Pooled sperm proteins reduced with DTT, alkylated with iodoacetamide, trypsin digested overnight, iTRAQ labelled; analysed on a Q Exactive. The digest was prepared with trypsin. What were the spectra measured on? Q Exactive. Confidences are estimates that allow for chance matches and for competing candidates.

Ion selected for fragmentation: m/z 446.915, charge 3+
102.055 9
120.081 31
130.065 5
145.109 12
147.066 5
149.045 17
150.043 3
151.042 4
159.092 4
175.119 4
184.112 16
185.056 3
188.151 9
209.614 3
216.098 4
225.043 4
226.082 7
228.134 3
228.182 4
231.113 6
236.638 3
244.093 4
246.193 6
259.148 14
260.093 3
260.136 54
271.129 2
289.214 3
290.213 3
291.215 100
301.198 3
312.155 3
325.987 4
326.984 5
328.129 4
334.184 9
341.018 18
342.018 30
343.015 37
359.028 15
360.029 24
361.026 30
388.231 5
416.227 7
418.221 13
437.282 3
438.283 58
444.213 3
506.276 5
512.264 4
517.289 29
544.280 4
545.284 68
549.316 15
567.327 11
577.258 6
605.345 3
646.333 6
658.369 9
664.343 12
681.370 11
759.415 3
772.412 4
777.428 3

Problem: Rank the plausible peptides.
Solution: (itraq4)-DWVLNEFK(itraq4), 99%

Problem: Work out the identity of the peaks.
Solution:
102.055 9 E immonium
120.081 31 F immonium
130.065 5 ?
145.109 12 cleaved tag
147.066 5 ?
149.045 17 ?
150.043 3 ?
151.042 4 ?
159.092 4 W immonium
175.119 4 ?
184.112 16 ?
185.056 3 ?
188.151 9 ?
209.614 3 ?
216.098 4 int(NE-28)
225.043 4 ?
226.082 7 int(NE-18)
228.134 3 int(LN)
228.182 4 ?
231.113 6 ?
236.638 3 ?
244.093 4 int(NE)
246.193 6 ?
259.148 14 ?
260.093 3 ?
260.136 54 b1
271.129 2 ?
289.214 3 ?
290.213 3 ?
291.215 100 y1
301.198 3 ?
312.155 3 ?
325.987 4 ?
326.984 5 ?
328.129 4 ?
334.184 9 ?
341.018 18 ?
342.018 30 ?
343.015 37 ?
359.028 15 ?
360.029 24 ?
361.026 30 ?
388.231 5 ?
416.227 7 ?
418.221 13 a2
437.282 3 ?
438.283 58 y2
444.213 3 ?
506.276 5 ?
512.264 4 ?
517.289 29 a3
544.280 4 ?
545.284 68 b3
549.316 15 y3-18
567.327 11 y3
577.258 6 ?
605.345 3 ?
646.333 6 ?
658.369 9 b4
664.343 12 y4-17
681.370 11 y4
759.415 3 ?
772.412 4 b5
777.428 3 y5-17

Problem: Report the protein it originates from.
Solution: Probable ATP-dependent RNA helicase DDX5 (Ddx5, Q61656), residues 381 to 388.

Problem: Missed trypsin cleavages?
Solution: Count: 0.